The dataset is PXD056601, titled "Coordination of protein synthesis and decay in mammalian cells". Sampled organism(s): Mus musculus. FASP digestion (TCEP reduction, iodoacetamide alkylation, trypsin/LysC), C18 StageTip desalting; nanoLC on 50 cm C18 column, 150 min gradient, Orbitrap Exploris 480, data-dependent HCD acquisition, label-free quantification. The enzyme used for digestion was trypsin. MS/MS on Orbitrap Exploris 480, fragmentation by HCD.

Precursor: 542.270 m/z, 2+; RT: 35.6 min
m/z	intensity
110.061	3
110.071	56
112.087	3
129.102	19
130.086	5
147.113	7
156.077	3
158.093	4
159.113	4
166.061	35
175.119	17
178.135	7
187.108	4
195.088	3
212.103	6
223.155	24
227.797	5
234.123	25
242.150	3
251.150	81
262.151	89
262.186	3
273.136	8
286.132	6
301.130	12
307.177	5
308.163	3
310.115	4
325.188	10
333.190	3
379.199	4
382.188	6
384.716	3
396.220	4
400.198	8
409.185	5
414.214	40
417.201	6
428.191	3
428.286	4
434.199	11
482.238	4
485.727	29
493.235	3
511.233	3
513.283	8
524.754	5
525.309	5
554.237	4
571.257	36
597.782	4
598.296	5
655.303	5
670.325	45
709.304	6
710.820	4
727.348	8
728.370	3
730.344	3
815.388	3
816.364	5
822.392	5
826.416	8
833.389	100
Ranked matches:
1. LHYVHGDSR | confident
PTMs: none; Molecular formula: C47H70N16O14; Matched intensity: 71%; Protein's organism: Mus musculus; Measured neutral mass: 1082.525 Da; Residues the ladder does not order: G6-D7
Peak annotations:
110.07 imm. H
112.09 imm. R-NH3
158.09 y(1)-NH3
175.12 y(1)
195.09 internal-HG
223.16 a(2)
251.15 b(2)
262.15 y(2)
273.14 internal-HY-CO
286.13 y(5) 2+
301.13 internal-HY
310.12 internal-HGD
400.20 internal-HYV
409.19 internal-VHGD
414.21 b(3)
417.20 y(7) 2+
434.20 y(4)
485.73 y(8) 2+
513.28 b(4)
571.26 y(5)
670.33 y(6)
816.36 y(7)-NH3
822.39 b(7)
833.39 y(7)